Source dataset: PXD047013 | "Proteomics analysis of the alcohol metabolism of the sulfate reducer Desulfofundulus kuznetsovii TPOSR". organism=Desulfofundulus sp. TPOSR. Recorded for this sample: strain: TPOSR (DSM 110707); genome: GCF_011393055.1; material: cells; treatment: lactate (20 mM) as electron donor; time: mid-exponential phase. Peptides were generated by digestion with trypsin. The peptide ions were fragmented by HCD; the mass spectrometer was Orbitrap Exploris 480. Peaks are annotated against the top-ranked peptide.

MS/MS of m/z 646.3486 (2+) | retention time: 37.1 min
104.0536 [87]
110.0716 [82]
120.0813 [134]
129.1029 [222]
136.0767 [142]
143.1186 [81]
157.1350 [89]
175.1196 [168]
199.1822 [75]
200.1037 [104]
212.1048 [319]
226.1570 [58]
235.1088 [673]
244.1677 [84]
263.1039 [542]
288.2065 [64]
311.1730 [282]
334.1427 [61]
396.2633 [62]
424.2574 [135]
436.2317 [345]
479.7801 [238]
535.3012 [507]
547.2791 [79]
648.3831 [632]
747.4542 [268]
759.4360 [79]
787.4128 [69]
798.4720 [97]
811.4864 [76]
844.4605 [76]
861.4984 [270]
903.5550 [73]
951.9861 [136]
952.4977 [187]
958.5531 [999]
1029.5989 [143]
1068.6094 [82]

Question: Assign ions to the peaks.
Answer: 175.12 y1 +R; 436.23 y4 +GFG; 535.30 y5 +V; 648.38 y6 +I; 747.45 y7 +V; 861.50 y8 +N; 958.55 y9 +P; 479.78 y9^2+; 1029.60 y10 +A; 263.10 b2 +DF; 334.14 b3 +A; 235.11 a2; 212.10 PN internal; 311.17 PNV internal; 424.26 PNVI internal; 120.08 imm. F

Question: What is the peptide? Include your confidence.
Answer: DFAPNVIVGFGR
ID confidence: 0.99
Runners-up: none